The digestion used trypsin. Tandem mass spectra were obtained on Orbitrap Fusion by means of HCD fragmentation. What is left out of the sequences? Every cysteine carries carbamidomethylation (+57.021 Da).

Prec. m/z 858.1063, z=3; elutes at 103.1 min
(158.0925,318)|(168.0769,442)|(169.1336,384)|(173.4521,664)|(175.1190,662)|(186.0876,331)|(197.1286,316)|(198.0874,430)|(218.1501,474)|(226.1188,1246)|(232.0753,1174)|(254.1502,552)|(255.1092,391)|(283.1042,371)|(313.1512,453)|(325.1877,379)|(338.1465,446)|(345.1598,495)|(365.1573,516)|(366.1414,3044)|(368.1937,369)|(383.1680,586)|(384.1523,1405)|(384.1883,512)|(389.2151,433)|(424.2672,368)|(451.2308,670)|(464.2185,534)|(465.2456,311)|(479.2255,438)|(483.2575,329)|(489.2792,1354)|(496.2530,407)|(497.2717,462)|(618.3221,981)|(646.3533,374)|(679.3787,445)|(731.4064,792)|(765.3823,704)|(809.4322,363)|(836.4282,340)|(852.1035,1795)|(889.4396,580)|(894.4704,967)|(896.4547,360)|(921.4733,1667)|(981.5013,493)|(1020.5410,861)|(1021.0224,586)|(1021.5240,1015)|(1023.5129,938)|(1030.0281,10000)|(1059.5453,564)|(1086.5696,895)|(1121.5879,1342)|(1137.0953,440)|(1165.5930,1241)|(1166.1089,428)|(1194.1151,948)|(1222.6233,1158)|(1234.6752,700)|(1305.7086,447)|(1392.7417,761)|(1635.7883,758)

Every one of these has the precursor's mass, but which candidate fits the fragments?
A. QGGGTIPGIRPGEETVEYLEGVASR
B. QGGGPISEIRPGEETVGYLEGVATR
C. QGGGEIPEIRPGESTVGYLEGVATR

Result: A, QGGGTIPGIRPGEETVEYLEGVASR.

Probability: 99%
Fragment assignments: 158.0925 a2; 168.0769 b2-H2O; 175.1190 y1; 186.0876 b2; 283.1042 b4-NH3; 383.1680 b5-H2O; 384.1523 b5-NH3; 424.2672 int PGIR; 489.2792 y5; 496.2530 b6-H2O; 618.3221 y6; 731.4064 y7; 852.1035 p-H2O^3+; 894.4704 y8; 896.4547 y16^2+; 981.5013 y18^2+; 1021.0224 y19-H2O^2+; 1021.5240 y19-NH3^2+; 1023.5129 y9; 1030.0281 y19^2+; 1086.5696 y20^2+; 1137.0953 y21^2+; 1194.1151 y23^2+; 1222.6233 y24^2+; 1635.7883 y15